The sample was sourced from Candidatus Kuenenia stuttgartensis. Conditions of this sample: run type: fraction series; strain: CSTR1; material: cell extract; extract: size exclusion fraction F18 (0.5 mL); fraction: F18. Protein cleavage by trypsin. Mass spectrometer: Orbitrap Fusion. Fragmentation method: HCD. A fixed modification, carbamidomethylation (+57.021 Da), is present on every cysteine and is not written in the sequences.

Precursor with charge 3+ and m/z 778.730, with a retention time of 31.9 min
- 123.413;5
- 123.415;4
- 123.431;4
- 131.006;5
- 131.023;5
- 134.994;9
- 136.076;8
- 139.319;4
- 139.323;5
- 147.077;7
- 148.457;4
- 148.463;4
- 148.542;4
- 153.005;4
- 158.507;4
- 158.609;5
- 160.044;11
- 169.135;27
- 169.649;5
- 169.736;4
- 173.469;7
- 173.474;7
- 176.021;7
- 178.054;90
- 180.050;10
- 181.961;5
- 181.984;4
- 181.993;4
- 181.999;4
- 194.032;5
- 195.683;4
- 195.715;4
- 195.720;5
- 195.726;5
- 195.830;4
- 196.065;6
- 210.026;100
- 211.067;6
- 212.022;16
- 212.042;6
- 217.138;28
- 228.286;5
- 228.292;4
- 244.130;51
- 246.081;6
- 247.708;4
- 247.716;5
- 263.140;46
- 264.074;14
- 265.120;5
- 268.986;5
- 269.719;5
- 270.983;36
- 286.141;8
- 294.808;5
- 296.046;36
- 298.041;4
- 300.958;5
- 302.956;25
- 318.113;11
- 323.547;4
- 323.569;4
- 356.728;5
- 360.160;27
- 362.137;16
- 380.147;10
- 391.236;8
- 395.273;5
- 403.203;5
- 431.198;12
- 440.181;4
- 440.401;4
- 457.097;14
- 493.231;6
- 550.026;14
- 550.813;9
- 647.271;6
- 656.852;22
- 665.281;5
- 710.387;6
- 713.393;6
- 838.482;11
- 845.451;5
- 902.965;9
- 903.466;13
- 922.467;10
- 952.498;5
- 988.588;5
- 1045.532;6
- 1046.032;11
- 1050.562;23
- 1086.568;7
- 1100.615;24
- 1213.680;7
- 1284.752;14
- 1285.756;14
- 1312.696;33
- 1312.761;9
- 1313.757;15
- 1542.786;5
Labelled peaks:
- 263.140: y2 +PF
- 391.236: y3 +K
- 1100.615: y9
- 550.813: y9++
- 1312.696: y11 +PD
- 656.852: y11++
- 713.393: y12++ +I
- 845.451: y14++ +TY
- 902.965: y15++ +D
- 952.498: y16++ +V
- 1045.532: y18++ +DA
- 360.160: b3 +LMD
- 431.198: b4 +A
- 217.138: a2
- 403.203: a4
- 286.141: internal-DAV
- 318.113: internal-MDA
- 362.137: internal-DTY-H2O
- 380.147: internal-DTY
- 493.231: internal-DTYI
- 710.387: internal-PVREID
- 136.076: Y immonium
- 903.466: y15++ isotope
- 1046.032: y18++ isotope
Peptide call: LMDAVDTYIPDPVREIDKPF
Probability correct: 99%
Chemical formula: C106H164N24O33S; Backbone bonds with an ion: 10 of 19; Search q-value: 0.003; From protein: Elongation factor Tu (tufA, Q1Q123); Protein positions: 197-216; Cleavage: one end was not made by the enzyme